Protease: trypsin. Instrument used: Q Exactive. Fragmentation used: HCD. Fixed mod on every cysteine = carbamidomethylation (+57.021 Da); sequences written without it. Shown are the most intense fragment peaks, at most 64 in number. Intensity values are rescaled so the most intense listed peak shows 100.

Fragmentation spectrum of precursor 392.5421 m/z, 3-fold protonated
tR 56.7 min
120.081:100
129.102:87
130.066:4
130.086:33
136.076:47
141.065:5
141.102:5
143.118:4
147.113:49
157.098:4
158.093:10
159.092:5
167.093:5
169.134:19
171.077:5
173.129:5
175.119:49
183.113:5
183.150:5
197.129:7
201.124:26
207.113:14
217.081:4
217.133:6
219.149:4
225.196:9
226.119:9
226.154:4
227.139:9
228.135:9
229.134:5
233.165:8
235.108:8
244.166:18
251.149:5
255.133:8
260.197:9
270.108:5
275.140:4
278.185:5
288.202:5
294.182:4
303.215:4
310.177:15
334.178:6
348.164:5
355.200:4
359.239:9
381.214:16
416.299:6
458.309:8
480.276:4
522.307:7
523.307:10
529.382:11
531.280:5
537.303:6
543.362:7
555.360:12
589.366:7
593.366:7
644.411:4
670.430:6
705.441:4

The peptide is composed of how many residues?
10 residues.

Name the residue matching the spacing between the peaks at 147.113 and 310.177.
The spacing of 163.064 matches tyrosine (Y), whose residue mass is 163.063.

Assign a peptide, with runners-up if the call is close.
TDKFFGVAYK
Match confidence: 0.99

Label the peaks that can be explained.
F immonium (120.081); y1-H2O (129.102); y1 (147.113); Y immonium (136.076); y1-NH3 (130.086); y3 (381.214); y2 (310.177); int. GVA (228.135); y6-NH3++ (334.178); y5 (537.303); b2 (217.081)

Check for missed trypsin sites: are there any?
1 left uncut: after K3.

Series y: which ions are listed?
y1, y2, y3 and y5.